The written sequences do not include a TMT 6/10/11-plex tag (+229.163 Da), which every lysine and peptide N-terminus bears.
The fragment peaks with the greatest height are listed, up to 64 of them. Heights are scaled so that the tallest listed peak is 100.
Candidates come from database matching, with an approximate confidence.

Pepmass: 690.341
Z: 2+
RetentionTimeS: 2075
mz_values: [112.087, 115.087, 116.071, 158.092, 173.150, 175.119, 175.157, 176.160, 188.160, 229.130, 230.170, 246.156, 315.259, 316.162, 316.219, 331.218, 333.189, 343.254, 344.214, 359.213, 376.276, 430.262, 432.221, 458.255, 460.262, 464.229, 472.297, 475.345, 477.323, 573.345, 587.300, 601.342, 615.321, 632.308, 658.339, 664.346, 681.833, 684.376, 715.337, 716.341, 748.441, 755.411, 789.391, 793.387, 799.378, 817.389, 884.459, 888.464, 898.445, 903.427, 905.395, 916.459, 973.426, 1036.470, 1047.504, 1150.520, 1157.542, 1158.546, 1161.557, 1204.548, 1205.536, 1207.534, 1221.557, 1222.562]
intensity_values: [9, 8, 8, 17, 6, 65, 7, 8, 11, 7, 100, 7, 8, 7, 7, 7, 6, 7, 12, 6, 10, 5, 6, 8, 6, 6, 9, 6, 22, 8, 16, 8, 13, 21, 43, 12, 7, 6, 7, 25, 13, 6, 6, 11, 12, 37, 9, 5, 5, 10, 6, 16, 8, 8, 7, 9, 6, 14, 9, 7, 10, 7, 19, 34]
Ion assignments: 175.12 y1, 246.16 y2, 333.19 y3, 464.23 y4, 664.35 y6, 793.39 y7, 1036.47 y9, 344.21 b1, 458.26 b2, 587.30 b3, 716.34 b4, 817.39 b5, 916.46 b6, 1047.50 b7, 158.09 y1-NH3, 229.13 y2-NH3, 316.16 y3-NH3, 799.38 b5-H2O, 898.45 b6-H2O, 316.22 a1, 430.26 a2, 789.39 a5, 888.46 a6, 681.83 p-NH3++, 112.09 R-NH3 immonium, 230.17 tag ion
Putative IDs:
1. NNEETVMSAR - confident
Theoretical neutral mass: 1378.6714 Da
From protein: Nuclear speckle splicing regulatory protein 1 (NSRP1, Q9H0G5)
Position in protein: 527-536
Species: Homo sapiens
Residues whose order the peaks leave open: none

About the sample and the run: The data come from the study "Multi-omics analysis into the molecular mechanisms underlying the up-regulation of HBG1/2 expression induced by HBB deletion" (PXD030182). Sample organism: Homo sapiens. Protein cleavage by trypsin. The fragmentation method was HCD, and the measurements were made on LTQ Orbitrap.